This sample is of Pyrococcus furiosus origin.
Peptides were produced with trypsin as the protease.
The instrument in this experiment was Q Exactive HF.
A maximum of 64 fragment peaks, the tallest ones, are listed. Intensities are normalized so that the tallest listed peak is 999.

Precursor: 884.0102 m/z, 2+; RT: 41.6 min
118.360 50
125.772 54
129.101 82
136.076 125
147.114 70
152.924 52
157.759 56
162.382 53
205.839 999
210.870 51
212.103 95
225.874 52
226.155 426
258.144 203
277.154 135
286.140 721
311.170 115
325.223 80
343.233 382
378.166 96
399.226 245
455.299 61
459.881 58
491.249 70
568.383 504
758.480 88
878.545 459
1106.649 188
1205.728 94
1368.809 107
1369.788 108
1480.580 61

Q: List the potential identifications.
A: DGILYVDIPNVPKPVK
ID confidence: high, 99%
Lower-ranked matches: none in contention

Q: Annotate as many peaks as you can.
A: y1 +K (147.114), y3 +PV (343.233), y5 +PK (568.383), y8 +PNV (878.545), y10 +DI (1106.649), y11 +V (1205.728), y12 +Y (1368.809), b3 +DGI (286.140), b4 +L (399.226), y1-H2O (129.101), y3-H2O (325.223), a3 (258.144), PN internal (212.103), PK internal (226.155), LY internal (277.154), PNV internal (311.170), YVD internal (378.166), LYVD internal (491.249), imm(Y) (136.076)

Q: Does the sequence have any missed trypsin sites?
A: The peptide contains none.

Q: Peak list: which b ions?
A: b3 and b4.

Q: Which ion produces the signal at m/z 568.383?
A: That's y5 at m/z 568.383, in other words the last 5 residues (PKPVK), charge 1+.